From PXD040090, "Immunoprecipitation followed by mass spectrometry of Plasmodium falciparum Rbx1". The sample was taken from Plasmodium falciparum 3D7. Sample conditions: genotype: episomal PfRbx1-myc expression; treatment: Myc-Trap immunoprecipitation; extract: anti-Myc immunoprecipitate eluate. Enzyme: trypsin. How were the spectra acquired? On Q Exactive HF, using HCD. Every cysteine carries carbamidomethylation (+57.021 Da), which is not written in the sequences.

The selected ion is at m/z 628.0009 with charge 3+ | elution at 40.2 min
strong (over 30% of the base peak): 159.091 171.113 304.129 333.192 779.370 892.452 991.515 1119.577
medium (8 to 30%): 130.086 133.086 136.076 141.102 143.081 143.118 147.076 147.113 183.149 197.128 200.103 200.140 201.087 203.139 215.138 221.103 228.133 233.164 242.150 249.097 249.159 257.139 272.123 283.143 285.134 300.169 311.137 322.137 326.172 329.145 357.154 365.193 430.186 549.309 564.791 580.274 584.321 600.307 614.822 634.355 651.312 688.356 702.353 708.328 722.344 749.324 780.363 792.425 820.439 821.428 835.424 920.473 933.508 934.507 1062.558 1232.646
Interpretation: LGAAEIEHALVQHFYIA (prob. 0.60)
Neutral mass: 1880.981 Da
Peak identities: b2 at 171.113; b9 at 892.452; immonium Y at 136.076; a2 at 143.118; GAAE internal at 329.145; b3 at 242.150; GAA internal at 200.103; y2 at 203.139; AAE internal at 272.123; VQH internal at 365.193